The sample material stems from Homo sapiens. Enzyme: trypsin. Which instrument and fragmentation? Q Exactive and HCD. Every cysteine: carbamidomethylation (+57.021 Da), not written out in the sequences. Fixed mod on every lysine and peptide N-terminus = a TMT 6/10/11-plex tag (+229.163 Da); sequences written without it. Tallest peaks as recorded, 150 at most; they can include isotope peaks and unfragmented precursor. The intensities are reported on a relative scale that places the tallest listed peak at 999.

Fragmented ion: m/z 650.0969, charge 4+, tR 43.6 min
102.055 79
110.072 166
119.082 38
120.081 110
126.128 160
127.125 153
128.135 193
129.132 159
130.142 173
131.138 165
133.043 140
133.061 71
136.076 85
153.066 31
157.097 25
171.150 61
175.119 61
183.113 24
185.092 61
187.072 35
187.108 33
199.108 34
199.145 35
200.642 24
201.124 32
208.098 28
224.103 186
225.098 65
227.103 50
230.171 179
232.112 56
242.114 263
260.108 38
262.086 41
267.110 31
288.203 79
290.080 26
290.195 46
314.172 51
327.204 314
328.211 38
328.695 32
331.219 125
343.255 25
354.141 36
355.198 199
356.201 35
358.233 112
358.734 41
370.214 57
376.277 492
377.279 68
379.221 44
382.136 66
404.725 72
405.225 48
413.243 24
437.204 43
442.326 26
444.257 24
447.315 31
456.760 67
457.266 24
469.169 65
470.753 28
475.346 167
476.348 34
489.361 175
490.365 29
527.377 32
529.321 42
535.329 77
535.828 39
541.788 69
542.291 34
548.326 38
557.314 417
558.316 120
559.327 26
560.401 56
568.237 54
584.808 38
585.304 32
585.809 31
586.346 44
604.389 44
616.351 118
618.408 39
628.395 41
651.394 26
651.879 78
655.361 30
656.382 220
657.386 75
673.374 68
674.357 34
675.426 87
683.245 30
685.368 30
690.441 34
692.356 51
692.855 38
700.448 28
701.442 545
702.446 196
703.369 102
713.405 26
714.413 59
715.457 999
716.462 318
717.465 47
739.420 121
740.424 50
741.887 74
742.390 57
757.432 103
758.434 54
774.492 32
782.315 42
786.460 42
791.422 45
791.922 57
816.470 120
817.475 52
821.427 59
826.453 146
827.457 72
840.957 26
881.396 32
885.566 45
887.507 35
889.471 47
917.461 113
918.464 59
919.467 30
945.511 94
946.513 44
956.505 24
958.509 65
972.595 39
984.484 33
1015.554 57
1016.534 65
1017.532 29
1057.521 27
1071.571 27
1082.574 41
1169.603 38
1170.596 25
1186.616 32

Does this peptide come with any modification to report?
No, none to report.

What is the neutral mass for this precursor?
Evaluating 4 × (m/z − 1.00728) gives 2596.358 Da.

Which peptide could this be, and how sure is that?
TPEVTCVVVDVSHEDPEVK
How sure: high

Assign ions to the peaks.
376.277 [y1], 475.346 [y2], 604.389 [y3], 701.442 [y4], 816.470 [y5], 945.511 [y6], 1082.574 [y7], 541.788 [y7^2], 1169.603 [y8], 692.356 [y10^2], 741.887 [y11^2], 791.422 [y12^2], 840.957 [y13^2], 331.219 [b1], 557.314 [b3], 656.382 [b4], 757.432 [b5], 917.461 [b6], 1016.534 [b7], 739.420 [b5-H2O], 529.321 [a3], 889.471 [a6], 314.172 [internal-VVD], 354.141 [internal-SHE], 382.136 [internal-HED], 413.243 [internal-VVVD], 469.169 [internal-SHED], 102.055 [immonium E], 110.072 [immonium H], 133.043 [immonium C(cam)], 230.171 [intact tag], 126.128 [tag reporter], 127.125 [tag reporter], 128.135 [tag reporter], 129.132 [tag reporter], 130.142 [tag reporter], 131.138 [tag reporter], 377.279 [y1 isotope], 476.348 [y2 isotope], 542.291 [y7^2 isotope], 558.316 [b3 isotope], 657.386 [b4 isotope], 692.855 [y10^2 isotope], 702.446 [y4 isotope], 740.424 [b5-H2O isotope], 742.390 [y11^2 isotope], 758.434 [b5 isotope], 791.922 [y12^2 isotope], 817.475 [y5 isotope], 918.464 [b6 isotope], 919.467 [b6 2nd isotope], 946.513 [y6 isotope], 1017.532 [b7 isotope]

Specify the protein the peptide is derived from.
Immunoglobulin gamma-1 heavy chain (P0DOX5), residues 258 to 276 (other genes whose proteins hold it: 1).

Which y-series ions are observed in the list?
y1, y2, y3, y4, y5, y6, y7, y8, y10, y11, y12 and y13.